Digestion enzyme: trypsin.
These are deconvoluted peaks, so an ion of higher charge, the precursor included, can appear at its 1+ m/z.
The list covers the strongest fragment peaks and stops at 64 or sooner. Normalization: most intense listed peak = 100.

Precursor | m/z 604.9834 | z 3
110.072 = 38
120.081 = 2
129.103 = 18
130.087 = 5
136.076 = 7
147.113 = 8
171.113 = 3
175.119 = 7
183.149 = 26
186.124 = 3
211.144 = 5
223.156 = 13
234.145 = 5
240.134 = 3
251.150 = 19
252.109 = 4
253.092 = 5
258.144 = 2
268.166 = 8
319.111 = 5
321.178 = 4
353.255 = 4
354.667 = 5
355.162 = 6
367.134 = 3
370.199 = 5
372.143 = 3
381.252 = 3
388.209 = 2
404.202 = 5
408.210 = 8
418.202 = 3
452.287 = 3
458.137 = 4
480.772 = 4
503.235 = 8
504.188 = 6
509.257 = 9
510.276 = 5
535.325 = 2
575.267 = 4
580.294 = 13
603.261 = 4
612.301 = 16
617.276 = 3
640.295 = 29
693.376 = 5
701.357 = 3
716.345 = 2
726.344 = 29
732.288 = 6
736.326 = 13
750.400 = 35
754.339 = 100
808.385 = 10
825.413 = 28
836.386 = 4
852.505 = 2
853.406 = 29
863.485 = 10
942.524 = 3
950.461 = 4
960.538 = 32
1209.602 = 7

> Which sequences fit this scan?
HLHDHNVPIGLATSSSK [99%]

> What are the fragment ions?
* 754.339 = b6
* 110.072 = Imm-H
* 750.400 = y8
* 960.538 = y10
* 640.295 = b5
* 853.406 = b7
* 726.344 = a6
* 825.413 = b16-NH3++
* 183.149 = internal PI-CO
* 251.150 = b2
* 129.103 = y1-H2O
* 612.301 = a5
* 580.294 = y6
* 223.156 = a2
* 736.326 = b6-H2O
* 863.485 = y9
* 509.257 = y5
* 268.166 = internal PIG
* 147.113 = y1
* 503.235 = b4
* 408.210 = y4
* 211.144 = internal PI
* 130.087 = y1-NH3
* 370.199 = b3-H2O
* 234.145 = y2
* 253.092 = internal HD
* 693.376 = y7
* 950.461 = b8
* 252.109 = internal HN
* 321.178 = y3
* 480.772 = y10++
* 836.386 = b7-NH3
* 942.524 = y10-H2O
* 452.287 = internal PIGLA
* 381.252 = internal PIGL
* 418.202 = b7-H2O++
* 171.113 = internal IG
* 367.134 = internal DHN
* 388.209 = b3

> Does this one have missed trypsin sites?
None present.

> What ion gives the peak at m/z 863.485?
What appears at m/z 863.485 is y9, namely the last 9 residues (IGLATSSSK), charge 1+.

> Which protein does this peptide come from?
pseudouridine 5'-phosphatase (LOC118277999, A0A9R0F219, Spodoptera frugiperda), residues 99 to 115.